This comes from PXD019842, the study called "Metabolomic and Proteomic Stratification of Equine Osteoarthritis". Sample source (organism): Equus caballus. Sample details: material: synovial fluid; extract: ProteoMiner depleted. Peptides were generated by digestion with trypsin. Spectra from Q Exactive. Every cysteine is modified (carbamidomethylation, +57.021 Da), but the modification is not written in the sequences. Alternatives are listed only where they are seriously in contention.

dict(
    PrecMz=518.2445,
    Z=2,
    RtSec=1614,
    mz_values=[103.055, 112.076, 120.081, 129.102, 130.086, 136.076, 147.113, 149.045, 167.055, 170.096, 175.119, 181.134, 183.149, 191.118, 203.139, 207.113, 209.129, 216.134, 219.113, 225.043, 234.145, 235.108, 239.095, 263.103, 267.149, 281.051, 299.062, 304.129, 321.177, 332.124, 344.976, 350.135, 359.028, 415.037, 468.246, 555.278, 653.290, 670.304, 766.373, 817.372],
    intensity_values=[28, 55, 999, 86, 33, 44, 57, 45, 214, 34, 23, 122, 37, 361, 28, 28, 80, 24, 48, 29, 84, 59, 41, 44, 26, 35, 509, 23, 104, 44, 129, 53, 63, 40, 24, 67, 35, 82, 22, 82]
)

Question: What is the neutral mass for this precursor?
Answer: 1034.474 Da [(m/z − 1.00728) × 2].

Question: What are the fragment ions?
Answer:
147.113,y1 +K
234.145,y2 +S
321.177,y3 +S
468.246,y4 +F
555.278,y5 +S
670.304,y6 +D
817.372,y7 +F
219.113,b2 +AF
129.102,y1-H2O
130.086,y1-NH3
216.134,y2-H2O
191.118,a2
207.113,internal-SF-CO
235.108,internal-SF
263.103,internal-FD
332.124,internal-FDS-H2O
350.135,internal-FDS
120.081,immonium F

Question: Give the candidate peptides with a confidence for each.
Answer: AFFDSFSSK
Reliability: 99%

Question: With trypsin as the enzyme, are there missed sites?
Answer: Zero.